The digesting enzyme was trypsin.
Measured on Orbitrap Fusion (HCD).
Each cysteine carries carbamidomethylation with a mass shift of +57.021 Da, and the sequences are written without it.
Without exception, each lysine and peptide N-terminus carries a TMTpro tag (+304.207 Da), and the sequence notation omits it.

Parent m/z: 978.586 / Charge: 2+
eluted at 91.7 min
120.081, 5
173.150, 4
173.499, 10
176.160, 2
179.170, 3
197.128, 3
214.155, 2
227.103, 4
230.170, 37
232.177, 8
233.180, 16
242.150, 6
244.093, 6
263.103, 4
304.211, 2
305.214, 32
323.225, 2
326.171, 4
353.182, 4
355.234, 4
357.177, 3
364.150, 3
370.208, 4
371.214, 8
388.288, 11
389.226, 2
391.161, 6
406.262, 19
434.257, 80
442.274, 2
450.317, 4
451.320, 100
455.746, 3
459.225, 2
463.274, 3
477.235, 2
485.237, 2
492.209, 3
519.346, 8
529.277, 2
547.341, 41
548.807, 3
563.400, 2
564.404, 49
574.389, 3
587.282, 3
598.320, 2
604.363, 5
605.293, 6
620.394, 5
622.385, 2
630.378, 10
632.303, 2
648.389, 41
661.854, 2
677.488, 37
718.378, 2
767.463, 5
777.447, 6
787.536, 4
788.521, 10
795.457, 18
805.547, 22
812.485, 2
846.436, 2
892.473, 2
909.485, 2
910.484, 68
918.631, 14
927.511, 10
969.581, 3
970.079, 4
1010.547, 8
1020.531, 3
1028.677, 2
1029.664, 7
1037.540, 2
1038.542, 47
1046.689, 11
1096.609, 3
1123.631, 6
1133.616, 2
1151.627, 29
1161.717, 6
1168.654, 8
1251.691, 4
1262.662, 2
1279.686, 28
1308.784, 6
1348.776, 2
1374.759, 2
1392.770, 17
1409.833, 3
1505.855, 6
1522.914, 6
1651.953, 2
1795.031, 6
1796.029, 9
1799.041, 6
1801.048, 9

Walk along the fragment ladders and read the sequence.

Neutral mass 1955.157 Da (precursor m/z 978.586, 2+).

Here is the y series, read from the C-terminus and starting from water plus a proton (19.018):
y1 451.320: +432.302 = K(+304.21)
y2 564.404: +113.084 = L/I
y3 677.488: +113.084 = L/I
y4 805.547: +128.059 = Q
y5 918.631: +113.084 = L/I
y6 1046.689: +128.058 = Q
y7 1161.717: +115.028 = D
y8 1308.784: +147.067 = F
y9 1409.833: +101.049 = T
y10 1522.914: +113.081 = L/I
MH+ minus the last y ion: 433.25 = E with the terminal +304.21

b-ion series, N-terminus onward, starting at 1.007 (a proton):
b1 434.257: +433.250 = E with the terminal +304.21
b2 547.341: +113.084 = L/I
b3 648.389: +101.048 = T
b4 795.457: +147.068 = F
b5 910.484: +115.027 = D
b6 1038.542: +128.058 = Q
b7 1151.627: +113.085 = L/I
b8 1279.686: +128.059 = Q
b9 1392.770: +113.084 = L/I
b10 1505.855: +113.085 = L/I
From the last b ion to the whole peptide (MH+, less water): 432.30 = K(+304.21)

Assigned peptide ELTFDQLQLLK, theoretical mass 1955.159 Da. These steps cannot tell L from I.

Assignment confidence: confident
Assigned peaks: 120.081 -> immonium F; 214.155 -> QL-CO internal; 242.150 -> QL internal; 244.093 -> DQ internal; 263.103 -> FD internal; 305.214 -> whole tag; 355.234 -> LQL internal; 357.177 -> DQL internal; 364.150 -> TFD internal; 370.208 -> QLQ internal; 391.161 -> FDQ internal; 406.262 -> a1; 434.257 -> b1; 451.320 -> y1; 477.235 -> LTFD internal; 485.237 -> DQLQ internal; 492.209 -> TFDQ internal; 519.346 -> a2; 547.341 -> b2; 564.404 -> y2; 620.394 -> a3; 630.378 -> b3-H2O; 648.389 -> b3; 677.488 -> y3; 767.463 -> a4; 777.447 -> b4-H2O; 787.536 -> y4-H2O; 788.521 -> y4-NH3; 795.457 -> b4; 805.547 -> y4; 892.473 -> b5-H2O; 910.484 -> b5; 918.631 -> y5; 969.581 -> parent-H2O 2+; 970.079 -> parent-NH3 2+; 1010.547 -> a6; 1020.531 -> b6-H2O; 1029.664 -> y6-NH3; 1038.542 -> b6; 1046.689 -> y6; 1123.631 -> a7; 1133.616 -> b7-H2O; 1151.627 -> b7; 1161.717 -> y7; 1251.691 -> a8; 1262.662 -> b8-NH3; 1279.686 -> b8; 1308.784 -> y8; 1374.759 -> b9-H2O; 1392.770 -> b9; 1409.833 -> y9; 1505.855 -> b10; 1522.914 -> y10